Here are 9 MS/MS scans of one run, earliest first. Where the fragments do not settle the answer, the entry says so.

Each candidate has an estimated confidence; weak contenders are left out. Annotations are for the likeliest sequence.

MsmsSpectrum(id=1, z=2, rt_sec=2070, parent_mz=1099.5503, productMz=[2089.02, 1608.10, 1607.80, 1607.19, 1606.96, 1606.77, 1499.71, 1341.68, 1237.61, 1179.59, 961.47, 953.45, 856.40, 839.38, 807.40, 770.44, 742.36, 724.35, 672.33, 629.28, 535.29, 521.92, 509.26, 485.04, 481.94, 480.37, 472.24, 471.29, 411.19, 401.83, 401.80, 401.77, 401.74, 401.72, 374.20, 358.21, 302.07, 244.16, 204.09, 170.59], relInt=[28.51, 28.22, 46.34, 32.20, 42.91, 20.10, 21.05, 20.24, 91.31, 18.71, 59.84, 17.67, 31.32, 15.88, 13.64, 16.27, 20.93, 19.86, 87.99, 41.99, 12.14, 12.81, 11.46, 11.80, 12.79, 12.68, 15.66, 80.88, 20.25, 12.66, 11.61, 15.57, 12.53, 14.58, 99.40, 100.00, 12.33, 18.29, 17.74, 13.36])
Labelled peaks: none made
Top candidate: none found
Neutral mass: 2197.086 Da

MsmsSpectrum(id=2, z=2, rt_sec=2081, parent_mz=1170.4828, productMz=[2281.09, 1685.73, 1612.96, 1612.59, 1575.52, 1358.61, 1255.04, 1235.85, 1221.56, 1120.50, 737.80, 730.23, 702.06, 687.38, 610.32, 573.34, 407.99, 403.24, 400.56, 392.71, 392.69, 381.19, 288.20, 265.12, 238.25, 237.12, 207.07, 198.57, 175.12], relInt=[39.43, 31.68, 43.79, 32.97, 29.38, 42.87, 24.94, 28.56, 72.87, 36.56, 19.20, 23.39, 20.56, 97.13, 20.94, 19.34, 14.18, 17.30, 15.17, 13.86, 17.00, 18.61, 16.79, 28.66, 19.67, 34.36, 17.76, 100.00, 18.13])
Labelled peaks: none made
Top candidate: unidentified
Neutral mass: 2338.951 Da

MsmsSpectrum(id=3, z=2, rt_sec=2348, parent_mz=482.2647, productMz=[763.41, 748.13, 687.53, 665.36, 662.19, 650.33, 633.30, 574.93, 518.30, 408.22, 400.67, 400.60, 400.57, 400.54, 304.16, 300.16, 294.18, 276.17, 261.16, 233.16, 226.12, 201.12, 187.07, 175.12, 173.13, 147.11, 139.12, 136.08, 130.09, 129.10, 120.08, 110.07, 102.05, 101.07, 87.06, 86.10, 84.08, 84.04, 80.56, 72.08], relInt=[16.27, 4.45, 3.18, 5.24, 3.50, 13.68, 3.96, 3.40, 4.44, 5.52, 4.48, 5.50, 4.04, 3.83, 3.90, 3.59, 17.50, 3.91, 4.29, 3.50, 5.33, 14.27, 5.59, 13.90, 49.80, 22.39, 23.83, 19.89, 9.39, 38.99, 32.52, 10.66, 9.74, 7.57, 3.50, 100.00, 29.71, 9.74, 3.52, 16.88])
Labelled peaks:
m/z 84.04: imm(Q-NH3)
m/z 84.08: imm(K-NH3)
m/z 86.10: imm(L/I)
m/z 87.06: imm(N)
m/z 101.07: imm(Q)
m/z 120.08: imm(F)
m/z 129.10: y1-H2O
m/z 130.09: y1-NH3
m/z 147.11: y1
m/z 173.13: a2
m/z 201.12: b2
m/z 261.16: y2
m/z 408.22: y3
m/z 633.30: y5-NH3
m/z 650.33: y5
m/z 763.41: y6
Top candidate: SIINQFNK - 0.90
Organism: Schistosoma mansoni
Neutral mass: 962.515 Da

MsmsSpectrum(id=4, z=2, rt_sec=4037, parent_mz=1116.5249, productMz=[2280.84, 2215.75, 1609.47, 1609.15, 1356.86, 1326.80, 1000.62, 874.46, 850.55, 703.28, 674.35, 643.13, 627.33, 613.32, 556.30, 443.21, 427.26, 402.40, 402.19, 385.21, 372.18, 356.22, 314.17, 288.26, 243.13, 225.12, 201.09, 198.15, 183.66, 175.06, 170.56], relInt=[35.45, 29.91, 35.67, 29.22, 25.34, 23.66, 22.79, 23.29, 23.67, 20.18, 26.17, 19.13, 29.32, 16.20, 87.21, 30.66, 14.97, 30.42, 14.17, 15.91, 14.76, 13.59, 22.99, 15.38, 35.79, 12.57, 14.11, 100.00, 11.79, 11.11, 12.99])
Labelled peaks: none made
Top candidate: unassigned
Neutral mass: 2231.035 Da

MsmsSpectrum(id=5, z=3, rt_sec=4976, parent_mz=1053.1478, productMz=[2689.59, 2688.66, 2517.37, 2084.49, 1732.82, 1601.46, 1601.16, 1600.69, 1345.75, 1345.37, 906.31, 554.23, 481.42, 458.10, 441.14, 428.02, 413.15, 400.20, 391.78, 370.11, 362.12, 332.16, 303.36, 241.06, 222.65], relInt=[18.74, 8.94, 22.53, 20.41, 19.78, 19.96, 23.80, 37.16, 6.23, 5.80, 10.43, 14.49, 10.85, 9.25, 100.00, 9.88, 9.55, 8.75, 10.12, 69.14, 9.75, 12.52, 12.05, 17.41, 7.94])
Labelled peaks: none made
Top candidate: unknown
Neutral mass: 3156.422 Da

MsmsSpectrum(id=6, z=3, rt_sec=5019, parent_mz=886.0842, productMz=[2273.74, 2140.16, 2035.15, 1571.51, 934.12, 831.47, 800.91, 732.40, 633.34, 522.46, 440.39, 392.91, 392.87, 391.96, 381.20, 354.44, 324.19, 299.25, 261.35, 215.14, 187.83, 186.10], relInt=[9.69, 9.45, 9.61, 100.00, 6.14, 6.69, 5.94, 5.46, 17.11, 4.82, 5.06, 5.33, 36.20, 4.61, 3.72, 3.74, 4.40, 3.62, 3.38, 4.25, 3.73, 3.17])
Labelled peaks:
m/z 633.34: y5
m/z 732.40: y6
m/z 831.47: y7
Top candidate: AFYPLLSTDMFNM(+15.99)DYVVPPTYR - 0.40; AFYPLLSTDM(+15.99)FNMDYVVPPTYR - 0.20; anything else - 0.40
The fragments leave the site open.
Neutral mass: 2655.231 Da

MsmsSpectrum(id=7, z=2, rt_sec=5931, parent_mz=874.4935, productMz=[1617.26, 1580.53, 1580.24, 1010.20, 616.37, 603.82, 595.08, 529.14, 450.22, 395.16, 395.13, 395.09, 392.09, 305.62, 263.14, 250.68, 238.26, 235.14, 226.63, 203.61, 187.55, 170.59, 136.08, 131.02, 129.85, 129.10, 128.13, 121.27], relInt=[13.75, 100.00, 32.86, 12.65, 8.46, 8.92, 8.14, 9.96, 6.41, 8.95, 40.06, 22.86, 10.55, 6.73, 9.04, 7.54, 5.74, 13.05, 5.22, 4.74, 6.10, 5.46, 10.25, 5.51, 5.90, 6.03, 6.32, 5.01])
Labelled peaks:
m/z 136.08: imm(Y)
m/z 235.14: a2
m/z 263.14: b2
m/z 616.37: y5
Top candidate: YVLQSVTDILNILKE - 0.60; anything else - 0.40
Neutral mass: 1746.972 Da

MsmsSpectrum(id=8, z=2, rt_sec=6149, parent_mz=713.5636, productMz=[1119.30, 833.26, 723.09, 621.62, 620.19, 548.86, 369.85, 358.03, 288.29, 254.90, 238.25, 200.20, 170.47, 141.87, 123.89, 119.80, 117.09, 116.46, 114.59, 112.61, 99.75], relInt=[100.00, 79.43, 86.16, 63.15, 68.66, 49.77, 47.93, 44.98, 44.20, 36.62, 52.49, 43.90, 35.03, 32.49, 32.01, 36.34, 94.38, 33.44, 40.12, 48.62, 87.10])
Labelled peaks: none made
Top candidate: none found
Neutral mass: 1425.113 Da

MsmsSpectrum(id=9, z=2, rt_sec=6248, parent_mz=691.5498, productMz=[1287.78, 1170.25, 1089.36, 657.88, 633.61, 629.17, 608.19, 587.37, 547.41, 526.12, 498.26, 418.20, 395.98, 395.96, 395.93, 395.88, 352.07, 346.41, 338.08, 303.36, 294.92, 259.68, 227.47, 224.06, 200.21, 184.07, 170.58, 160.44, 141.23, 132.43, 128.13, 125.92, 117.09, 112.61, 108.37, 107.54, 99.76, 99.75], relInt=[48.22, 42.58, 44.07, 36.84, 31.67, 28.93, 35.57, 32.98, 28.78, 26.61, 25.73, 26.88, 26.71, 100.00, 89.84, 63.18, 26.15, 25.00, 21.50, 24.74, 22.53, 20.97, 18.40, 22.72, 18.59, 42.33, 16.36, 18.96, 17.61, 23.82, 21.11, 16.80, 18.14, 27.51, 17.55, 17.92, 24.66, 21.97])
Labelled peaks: none made
Top candidate: no confident match
Neutral mass: 1381.085 Da

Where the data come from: The analysed material came from Schistosoma mansoni. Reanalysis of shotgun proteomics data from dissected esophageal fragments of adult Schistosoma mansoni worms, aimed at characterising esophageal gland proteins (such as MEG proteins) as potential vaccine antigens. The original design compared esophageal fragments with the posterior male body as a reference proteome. Protein cleavage by trypsin. Mass spectrometer used: Q Exactive HF.